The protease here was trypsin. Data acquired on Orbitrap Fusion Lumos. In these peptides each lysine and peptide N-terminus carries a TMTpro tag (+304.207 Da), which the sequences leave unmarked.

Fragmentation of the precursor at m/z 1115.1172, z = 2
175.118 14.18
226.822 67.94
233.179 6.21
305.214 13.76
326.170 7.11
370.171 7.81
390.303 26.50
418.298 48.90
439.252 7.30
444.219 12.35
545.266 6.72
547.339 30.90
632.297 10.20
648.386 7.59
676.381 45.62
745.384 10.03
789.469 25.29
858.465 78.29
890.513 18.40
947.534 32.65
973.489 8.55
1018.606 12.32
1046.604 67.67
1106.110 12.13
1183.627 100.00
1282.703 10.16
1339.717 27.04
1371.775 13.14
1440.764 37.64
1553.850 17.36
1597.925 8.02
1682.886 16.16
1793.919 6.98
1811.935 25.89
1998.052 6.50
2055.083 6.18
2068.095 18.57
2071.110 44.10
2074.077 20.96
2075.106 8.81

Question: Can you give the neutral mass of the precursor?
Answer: 2228.220 Da, i.e. (m/z − 1.00728) × 2.

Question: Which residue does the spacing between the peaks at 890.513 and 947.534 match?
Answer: Difference 57.021, in line with glycine (G) (residue mass 57.021).

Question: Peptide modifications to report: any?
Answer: Nope.

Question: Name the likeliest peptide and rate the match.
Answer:
  IEELTGVPIDIISTGPDR (99%)

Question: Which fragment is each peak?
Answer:
y1 175.118
cleaved tag 305.214
internal-PID 326.170
y3-NH3 370.171
a1 390.303
b1 418.298
internal-PIDI 439.252
y4 444.219
y5 545.266
b2 547.339
y6 632.297
a3 648.386
b3 676.381
y7 745.384
b4 789.469
y8 858.465
b5 890.513
b6 947.534
y9 973.489
a7 1018.606
b7 1046.604
precursor-H2O++ 1106.110
y11 1183.627
y12 1282.703
y13 1339.717
b10 1371.775
y14 1440.764
y15 1553.850
b12 1597.925
y16 1682.886
y17-H2O 1793.919
y17 1811.935

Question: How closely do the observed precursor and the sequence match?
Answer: The theoretical m/z is 1115.1185, which gives an error of -1.2 ppm.

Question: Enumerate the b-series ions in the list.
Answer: b1, b2, b3, b4, b5, b6, b7, b10 and b12.

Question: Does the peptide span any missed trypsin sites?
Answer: Missed cleavages: none.

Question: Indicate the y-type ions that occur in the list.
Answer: y1, y4, y5, y6, y7, y8, y9, y11, y12, y13, y14, y15, y16 and y17.